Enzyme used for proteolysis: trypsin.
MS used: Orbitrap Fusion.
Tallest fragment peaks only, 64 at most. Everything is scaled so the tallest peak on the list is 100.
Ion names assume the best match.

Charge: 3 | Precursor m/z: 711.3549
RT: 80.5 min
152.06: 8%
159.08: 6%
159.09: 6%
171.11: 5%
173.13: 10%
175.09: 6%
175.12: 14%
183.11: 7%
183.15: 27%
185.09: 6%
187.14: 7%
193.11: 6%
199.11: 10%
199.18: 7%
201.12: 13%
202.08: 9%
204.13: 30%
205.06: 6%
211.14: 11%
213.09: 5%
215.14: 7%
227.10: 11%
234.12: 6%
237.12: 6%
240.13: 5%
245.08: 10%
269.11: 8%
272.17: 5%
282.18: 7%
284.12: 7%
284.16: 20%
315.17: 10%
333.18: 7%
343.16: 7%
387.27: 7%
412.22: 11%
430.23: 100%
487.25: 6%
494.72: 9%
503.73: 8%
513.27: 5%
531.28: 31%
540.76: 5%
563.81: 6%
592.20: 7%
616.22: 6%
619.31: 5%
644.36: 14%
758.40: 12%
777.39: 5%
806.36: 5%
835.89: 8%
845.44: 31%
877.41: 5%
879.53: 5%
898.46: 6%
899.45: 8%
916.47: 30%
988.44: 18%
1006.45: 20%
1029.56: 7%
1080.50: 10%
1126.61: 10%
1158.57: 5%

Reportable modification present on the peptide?
Affirmative: oxidation on M6.

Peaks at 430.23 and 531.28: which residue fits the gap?
The step is 101.05; threonine (T) has residue mass 101.05 and matches it.

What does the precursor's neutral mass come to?
2131.043 Da. Working: subtract the proton mass 1.00728 from the m/z, then multiply by 3.

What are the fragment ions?
204.13 (y2 +GK), 333.18 (y3 +E), 430.23 (y4 +P), 531.28 (y5 +T), 644.36 (y6 +L), 758.40 (y7 +N), 845.44 (y8 +S), 916.47 (y9 +A), 1029.56 (y10 +I), 1126.61 (y11 +P), 563.81 (y11++), 201.12 (b2 +IS), 619.31 (b6), 1006.45 (b10), 315.17 (y3-H2O), 412.22 (y4-H2O), 513.27 (y5-H2O), 898.46 (y9-H2O), 899.45 (y9-NH3), 183.11 (b2-H2O), 284.16 (b3-H2O), 988.44 (b10-H2O), 173.13 (a2), 159.08 (AS internal), 171.11 (LG internal), 183.15 (PI-CO internal), 185.09 (SP internal), 187.14 (TL-CO internal), 199.11 (TP internal), 202.08 (NS internal), 205.06 (GM(ox) internal), 211.14 (PI internal), 215.14 (TL internal), 227.10 (PE internal), 282.18 (PIA internal), 284.12 (PEG internal)

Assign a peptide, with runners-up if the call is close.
{"ISTLGM(ox)GENSPIASNLTPEGK": 0.99}

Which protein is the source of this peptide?
OmpA domain protein (SPO3576, Q5LMI7, Ruegeria pomeroyi), residues 187 to 207.

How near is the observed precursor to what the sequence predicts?
The expected m/z is 711.3562, making the error -1.8 ppm.

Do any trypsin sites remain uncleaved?
The peptide contains none.